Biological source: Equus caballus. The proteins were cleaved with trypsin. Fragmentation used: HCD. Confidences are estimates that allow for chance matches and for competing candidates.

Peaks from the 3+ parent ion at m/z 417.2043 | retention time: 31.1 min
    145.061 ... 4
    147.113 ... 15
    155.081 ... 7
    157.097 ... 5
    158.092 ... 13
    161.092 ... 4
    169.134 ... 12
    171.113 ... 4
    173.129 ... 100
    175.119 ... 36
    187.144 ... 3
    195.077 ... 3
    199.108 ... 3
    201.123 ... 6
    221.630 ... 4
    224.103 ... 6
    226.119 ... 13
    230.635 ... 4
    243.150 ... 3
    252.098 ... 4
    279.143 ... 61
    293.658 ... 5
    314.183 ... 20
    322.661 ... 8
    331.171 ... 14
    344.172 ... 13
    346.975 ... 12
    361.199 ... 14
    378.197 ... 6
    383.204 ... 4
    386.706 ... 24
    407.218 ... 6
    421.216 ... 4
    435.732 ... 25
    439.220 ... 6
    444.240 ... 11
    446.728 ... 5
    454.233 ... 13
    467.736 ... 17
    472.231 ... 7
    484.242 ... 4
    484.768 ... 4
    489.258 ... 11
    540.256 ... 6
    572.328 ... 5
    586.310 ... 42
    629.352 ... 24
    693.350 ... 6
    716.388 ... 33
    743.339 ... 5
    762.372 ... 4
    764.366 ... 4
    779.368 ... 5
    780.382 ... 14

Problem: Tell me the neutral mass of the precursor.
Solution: The expression (m/z − 1.00728) × 3 evaluates to 1248.591 Da.

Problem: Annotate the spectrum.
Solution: 175.12: y1; 361.20: y2; 693.35: y5; 780.38: y6; 439.22: y7(2+); 467.74: y8(2+); 201.12: b2; 158.09: y1-NH3; 344.17: y2-NH3; 572.33: y4-CH4SO; 629.35: y5-CH4SO; 716.39: y6-CH4SO; 762.37: y6-H2O; 435.73: y8-CH4SO(2+); 173.13: a2

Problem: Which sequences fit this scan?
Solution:
  TVDGPSGKM(+15.99)WR (confidence 0.99)

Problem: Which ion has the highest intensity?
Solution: m/z: 173.129 | Ion: a2 | Description: the first 2 residues (TV), charge 1+, minus CO